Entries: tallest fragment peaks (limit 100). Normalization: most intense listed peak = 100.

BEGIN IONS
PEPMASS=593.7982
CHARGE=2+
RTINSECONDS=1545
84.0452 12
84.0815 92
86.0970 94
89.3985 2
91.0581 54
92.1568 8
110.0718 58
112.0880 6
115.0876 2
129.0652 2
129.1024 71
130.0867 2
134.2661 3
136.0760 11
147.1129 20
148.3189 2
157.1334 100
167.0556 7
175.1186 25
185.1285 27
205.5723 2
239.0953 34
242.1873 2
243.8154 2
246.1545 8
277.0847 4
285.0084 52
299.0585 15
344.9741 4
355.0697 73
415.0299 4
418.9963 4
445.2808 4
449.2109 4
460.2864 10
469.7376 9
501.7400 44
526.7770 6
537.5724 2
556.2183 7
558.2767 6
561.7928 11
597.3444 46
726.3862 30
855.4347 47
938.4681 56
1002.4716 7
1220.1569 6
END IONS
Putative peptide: AIM(+15.99)EEHTLAR (confidence 0.99)
Mods: oxidation on M3 | Matched intensity: 54% | Cleavages seen: 8 of 9 | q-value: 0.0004 | Order not shown by the fragments: T7-L8
Explained peaks: {"157.1334": "a2", "86.0970": "immonium L/I", "110.0718": "immonium H", "938.4681": "y8-CH4SO", "855.4347": "y7", "597.3444": "y5", "501.7400": "y8++", "726.3862": "y6", "185.1285": "b2", "175.1186": "y1", "84.0452": "immonium E-H2O", "460.2864": "y4", "469.7376": "y8-CH4SO++", "246.1545": "y2", "1002.4716": "y8", "112.0880": "immonium R-NH3", "558.2767": "y9++", "277.0847": "internal M(+15.99)E"}

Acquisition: Species: Arabidopsis thaliana. Sample conditions: strain: Col-0; material: roots; treatment: naphthyl acetic acid; dose: 5 µM; time: 3 days after treatment (17 days growth); medium: 0.3x Murashige and Skoog, 1% sucrose, liquid; extract: anti-GFP co-immunoprecipitation of crosslinked microsomes. Digestion protease: trypsin. The mass spectrometer was Q Exactive.